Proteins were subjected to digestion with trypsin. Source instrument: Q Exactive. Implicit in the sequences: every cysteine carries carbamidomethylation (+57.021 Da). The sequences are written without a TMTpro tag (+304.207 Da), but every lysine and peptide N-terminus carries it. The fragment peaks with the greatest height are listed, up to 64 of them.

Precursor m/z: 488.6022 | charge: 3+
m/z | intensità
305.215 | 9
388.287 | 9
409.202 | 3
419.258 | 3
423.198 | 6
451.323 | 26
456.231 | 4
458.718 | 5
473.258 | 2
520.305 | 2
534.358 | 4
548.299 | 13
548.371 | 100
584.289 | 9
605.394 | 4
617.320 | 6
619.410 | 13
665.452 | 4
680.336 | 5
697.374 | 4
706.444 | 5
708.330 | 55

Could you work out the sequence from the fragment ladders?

The neutral mass calculated from the precursor m/z 488.6022 and charge 3+ is 1462.785 Da.

Reading from the C-terminal end, the y series starts at water plus a proton (19.018):
y1 451.323: +432.305 = K(+304.21)
y2 548.371: +97.048 = P
y3 619.410: +71.039 = A
Mass difference, last y ion to MH+: 844.38 = an unresolved gap

b ions, from the N-terminus, starting at a proton (1.007):
b? 419.258: +418.251 = perhaps N, or G + G, after taking off the terminal +304.21
b? 548.299: +129.041 = E
b? 708.330: +160.031 = C(+57.02)

Given the precursor mass, the b ion at 708.330 and the y ion at 619.410 break bonds that are 137.06 apart: H

Sequence with mass gaps: [418.251 Da]ECHAPK.

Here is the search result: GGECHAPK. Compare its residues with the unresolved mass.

- (tmtpro)-GG: calculated 418.250, observed 418.251
Its calculated mass is 1462.785 Da, and the precursor gives 1462.785.

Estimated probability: 99%
Ions assigned: 451.323 = y1, 548.371 = y2, 619.410 = y3, 419.258 = b2, 548.299 = b3, 708.330 = b4, 423.198 = b5^2, 458.718 = b6^2, 520.305 = a3, 680.336 = a4, 305.215 = tag ion